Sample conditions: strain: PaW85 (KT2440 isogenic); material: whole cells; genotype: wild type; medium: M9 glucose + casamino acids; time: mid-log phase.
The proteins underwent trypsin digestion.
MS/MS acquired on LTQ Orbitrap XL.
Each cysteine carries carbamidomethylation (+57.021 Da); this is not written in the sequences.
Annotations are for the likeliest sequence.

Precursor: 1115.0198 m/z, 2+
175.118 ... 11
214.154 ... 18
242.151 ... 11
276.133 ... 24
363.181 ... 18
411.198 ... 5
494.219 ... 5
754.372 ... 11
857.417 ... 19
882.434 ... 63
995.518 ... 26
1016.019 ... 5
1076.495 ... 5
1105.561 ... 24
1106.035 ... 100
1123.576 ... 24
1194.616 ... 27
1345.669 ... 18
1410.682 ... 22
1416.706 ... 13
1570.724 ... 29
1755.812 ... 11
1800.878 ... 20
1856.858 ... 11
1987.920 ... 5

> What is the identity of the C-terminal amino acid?
It is arginine (R).

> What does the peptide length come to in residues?
It has 20 residues.

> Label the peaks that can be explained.
ion	m/z
y_8	882.434
y_14	1570.724
y_11	1194.616
y_9	995.518
int GAF	276.133
y_10	1123.576
y_13	1410.682
y_3	363.181
a_2	214.154
y_16	1755.812
y_1	175.118
y_17	1856.858
b_2	242.151
y_6	754.372
y_4	494.219
y_18	1987.920

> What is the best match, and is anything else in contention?
QIMTGQCSEAQIGAFLMGMR, probability 99%

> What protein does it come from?
Anthranilate phosphoribosyltransferase (trpD, Q88QR7), residues 27 to 46.